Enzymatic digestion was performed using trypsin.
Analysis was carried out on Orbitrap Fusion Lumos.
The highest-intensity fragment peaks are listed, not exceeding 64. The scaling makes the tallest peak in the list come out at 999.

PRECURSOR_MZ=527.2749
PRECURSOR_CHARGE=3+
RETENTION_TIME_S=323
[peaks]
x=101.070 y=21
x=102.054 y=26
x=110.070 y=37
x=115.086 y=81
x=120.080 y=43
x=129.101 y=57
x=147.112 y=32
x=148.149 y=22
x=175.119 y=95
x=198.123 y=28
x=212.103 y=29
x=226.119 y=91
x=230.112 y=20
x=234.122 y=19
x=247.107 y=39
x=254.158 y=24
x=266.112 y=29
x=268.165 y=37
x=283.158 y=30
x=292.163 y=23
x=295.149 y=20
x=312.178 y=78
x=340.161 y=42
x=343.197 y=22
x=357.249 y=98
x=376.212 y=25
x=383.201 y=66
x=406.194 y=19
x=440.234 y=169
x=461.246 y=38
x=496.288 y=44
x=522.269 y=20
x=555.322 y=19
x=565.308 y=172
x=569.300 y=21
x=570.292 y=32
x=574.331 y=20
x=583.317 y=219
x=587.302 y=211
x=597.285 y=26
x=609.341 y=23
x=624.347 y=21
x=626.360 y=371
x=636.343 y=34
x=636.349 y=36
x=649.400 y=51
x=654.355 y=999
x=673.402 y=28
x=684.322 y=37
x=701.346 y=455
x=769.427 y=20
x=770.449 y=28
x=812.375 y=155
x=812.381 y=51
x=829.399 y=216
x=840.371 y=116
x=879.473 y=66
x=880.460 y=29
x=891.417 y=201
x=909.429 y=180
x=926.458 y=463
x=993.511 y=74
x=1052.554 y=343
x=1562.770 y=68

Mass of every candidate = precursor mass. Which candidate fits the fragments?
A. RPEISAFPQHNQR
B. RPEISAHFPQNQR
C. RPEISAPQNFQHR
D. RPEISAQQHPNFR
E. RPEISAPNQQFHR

C; RPEISAPQNFQHR.

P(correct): 99%
Fragment assignments: immonium Q 101.070; immonium E 102.054; immonium H 110.070; immonium F 120.080; y1 175.119; int. PQ-CO 198.123; int. PQ 226.119; b2 254.158; b5-H2O²⁺ 283.158; b5²⁺ 292.163; y2-NH3 295.149; y2 312.178; int. PQN 340.161; b7²⁺ 376.212; b3 383.201; y3 440.234; b4 496.288; a5 555.322; b5-H2O 565.308; b5 583.317; y4 587.302; a6 626.360; b6-H2O 636.349; b6 654.355; y5-NH3 684.322; y5 701.346; y6-NH3 812.381; y6 829.399; b8 879.473; y7-NH3 909.429; y7 926.458; b9 993.511